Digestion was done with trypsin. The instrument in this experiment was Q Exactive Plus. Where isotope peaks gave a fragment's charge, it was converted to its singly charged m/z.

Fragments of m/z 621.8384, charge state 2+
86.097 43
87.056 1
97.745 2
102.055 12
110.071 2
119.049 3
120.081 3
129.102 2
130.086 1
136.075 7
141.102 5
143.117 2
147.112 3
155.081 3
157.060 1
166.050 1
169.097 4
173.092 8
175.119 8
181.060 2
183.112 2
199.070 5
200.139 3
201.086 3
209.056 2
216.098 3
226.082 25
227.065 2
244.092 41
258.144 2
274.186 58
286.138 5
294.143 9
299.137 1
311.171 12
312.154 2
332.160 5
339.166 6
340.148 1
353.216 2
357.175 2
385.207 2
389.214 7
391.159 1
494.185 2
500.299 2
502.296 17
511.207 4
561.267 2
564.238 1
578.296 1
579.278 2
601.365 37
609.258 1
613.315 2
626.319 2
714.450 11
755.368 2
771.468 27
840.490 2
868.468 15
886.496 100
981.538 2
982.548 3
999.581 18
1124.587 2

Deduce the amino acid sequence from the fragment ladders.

The precursor ion (m/z 621.8384, charge 2+) has a neutral mass of 1241.662 Da.

Start at 19.018 (water plus a proton) and follow the y series from the C-terminus:
y1 175.119: +156.101 = R
y2 274.186: +99.067 = V
y3 389.214: +115.028 = D
y4 502.296: +113.082 = L/I
y5 601.365: +99.069 = V
y6 714.450: +113.085 = L/I
y7 771.468: +57.018 = G
y8 886.496: +115.028 = possibly D
y9 999.581: +113.085 = L/I
Gap between the last y ion and the whole peptide (MH+): 243.09 = maybe D + Q, or E + N, or G + W; order not shown

We read the b series from the N-terminus, starting from a proton (1.007):
b2 244.092: +243.085 = maybe D + Q, or E + N, or G + W; order not shown
b3 357.175: +113.083 = L/I

From these steps alone: (243.085 Da)L(115.028 Da)GLVLDVR. L is written for L/I.

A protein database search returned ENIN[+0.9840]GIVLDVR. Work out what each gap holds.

EN weighs 243.086, for the gap of 243.085.
N[+0.9840] weighs 115.027, for the gap of 115.028.
The whole peptide comes to 1241.662 Da, against 1241.662 measured.

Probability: 0.99
Fragment ions:
immonium L/I: 86.097
immonium N: 87.056
a1: 102.055
y1: 175.119
a2: 216.098
b2-H2O: 226.082
b2-NH3: 227.065
b2: 244.092
y2: 274.186
internal IN[+0.9840]G: 286.138
b3-H2O: 339.166
b3-NH3: 340.148
b3: 357.175
internal N[+0.9840]GIV: 385.207
y3: 389.214
y9²⁺: 500.299
y4: 502.296
y5: 601.365
y6: 714.450
y7: 771.468
y8: 886.496
y9-NH3: 982.548
y9: 999.581